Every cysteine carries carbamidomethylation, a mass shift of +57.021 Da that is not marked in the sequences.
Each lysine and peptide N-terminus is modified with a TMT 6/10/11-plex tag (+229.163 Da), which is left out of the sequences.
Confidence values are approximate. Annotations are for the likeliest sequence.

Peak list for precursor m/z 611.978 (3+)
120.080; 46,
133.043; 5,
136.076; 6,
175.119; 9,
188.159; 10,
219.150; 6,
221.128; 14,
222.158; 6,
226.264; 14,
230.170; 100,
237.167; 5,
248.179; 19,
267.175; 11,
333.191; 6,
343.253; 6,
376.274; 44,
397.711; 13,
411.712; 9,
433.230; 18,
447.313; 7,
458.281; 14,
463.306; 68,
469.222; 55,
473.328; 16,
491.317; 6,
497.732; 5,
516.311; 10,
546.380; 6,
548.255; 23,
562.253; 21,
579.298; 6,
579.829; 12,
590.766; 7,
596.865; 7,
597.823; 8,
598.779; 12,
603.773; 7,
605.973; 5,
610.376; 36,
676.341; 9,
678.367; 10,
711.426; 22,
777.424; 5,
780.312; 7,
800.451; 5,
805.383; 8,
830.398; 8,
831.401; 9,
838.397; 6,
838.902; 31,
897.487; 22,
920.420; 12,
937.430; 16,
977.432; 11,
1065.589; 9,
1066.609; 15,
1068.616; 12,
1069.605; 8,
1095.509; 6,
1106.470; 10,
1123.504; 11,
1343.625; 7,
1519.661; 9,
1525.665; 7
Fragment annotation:
120.080 immonium F
133.043 immonium C(cam)
230.170 whole tag
267.175 b2²⁺
376.274 y1
411.712 b4²⁺
463.306 y2
469.222 b5²⁺
497.732 b6²⁺
516.311 b2-NH3
562.253 b7²⁺
603.773 b8-H2O²⁺
605.973 p-H2O³⁺
610.376 y3
676.341 b3-NH3
711.426 y4
805.383 b4-NH3
897.487 y6
920.420 b5-NH3
937.430 b5
977.432 b6-NH3
1095.509 a7
1106.470 b7-NH3
1123.504 b7
Proposed peptides:
1) FRCEDGETFSK (0.99)
Chemical formula: C74[13C]8H126N18[15N]2O25S | Calculated mass: 1832.9133 Da | Backbone bonds with an ion: 8 of 10 | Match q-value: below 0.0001 | Measured neutral mass: 1832.912 Da | Order not fixed by the main ion series: F1-R2, C3-E4

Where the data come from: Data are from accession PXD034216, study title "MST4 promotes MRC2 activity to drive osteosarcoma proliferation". The sample was prepared from Homo sapiens. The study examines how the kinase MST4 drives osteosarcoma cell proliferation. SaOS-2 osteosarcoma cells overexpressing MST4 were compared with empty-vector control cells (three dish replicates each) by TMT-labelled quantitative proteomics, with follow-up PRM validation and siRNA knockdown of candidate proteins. The sample: strain: SaOS-2; material: osteosarcoma cells; tmt mix: MST4 overexpression and empty vector control, three replicates each. The protease here was trypsin. MS2 spectra: HCD, acquired on Orbitrap Fusion.